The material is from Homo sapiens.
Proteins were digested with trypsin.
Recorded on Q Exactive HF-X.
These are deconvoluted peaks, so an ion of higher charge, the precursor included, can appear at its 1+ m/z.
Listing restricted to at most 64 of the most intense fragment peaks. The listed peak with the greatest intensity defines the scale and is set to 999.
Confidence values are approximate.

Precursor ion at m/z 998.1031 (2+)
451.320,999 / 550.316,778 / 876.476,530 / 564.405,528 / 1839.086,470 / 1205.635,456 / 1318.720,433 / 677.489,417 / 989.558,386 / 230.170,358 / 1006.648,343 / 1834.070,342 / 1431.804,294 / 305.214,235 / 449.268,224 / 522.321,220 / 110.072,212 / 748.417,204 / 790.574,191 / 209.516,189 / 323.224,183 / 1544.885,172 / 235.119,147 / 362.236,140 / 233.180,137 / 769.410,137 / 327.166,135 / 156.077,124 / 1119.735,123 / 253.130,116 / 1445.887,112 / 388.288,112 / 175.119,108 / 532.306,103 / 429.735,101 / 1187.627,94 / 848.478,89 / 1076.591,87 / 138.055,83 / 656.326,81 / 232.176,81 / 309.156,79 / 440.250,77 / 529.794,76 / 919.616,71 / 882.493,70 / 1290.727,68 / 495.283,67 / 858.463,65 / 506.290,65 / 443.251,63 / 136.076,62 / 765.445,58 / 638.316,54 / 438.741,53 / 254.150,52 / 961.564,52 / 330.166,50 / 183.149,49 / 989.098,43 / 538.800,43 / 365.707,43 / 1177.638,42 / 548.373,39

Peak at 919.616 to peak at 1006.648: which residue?
The spacing of 87.032 matches serine (S), whose residue mass is 87.032.

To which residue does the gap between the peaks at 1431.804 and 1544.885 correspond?
Spacing 113.081 -> leucine or isoleucine (L/I), residue mass 113.084.

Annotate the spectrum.
- 451.320: y1 +K(tmtpro)
- 564.405: y2 +I
- 677.489: y3 +I
- 790.574: y4 +I
- 919.616: y5 +E
- 1006.648: y6 +S
- 1119.735: y7 +I
- 1445.887: y10 +PTQ
- 362.236: b1 +(tmtpro)-G
- 449.268: b2 +S
- 550.316: b3 +T
- 748.417: b5 +PT
- 876.476: b6 +Q
- 989.558: b7 +I
- 1076.591: b8 +S
- 1205.635: b9 +E
- 1318.720: b10 +I
- 1431.804: b11 +I
- 1544.885: b12 +I
- 532.306: b3-H2O
- 858.463: b6-H2O
- 1187.627: b9-H2O
- 522.321: a3
- 848.478: a6
- 961.564: a7
- 1177.638: a9
- 1290.727: a10
- 989.098: precursor-H2O(2+)
- 309.156: PTQ-H2O internal
- 327.166: PTQ internal
- 330.166: ISE internal
- 440.250: PTQI internal
- 443.251: ISEI internal
- 656.326: PTQISE internal
- 305.214: tag ion

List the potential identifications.
* (tmtpro)-GSTPTQISEIIIK(tmtpro) (0.99)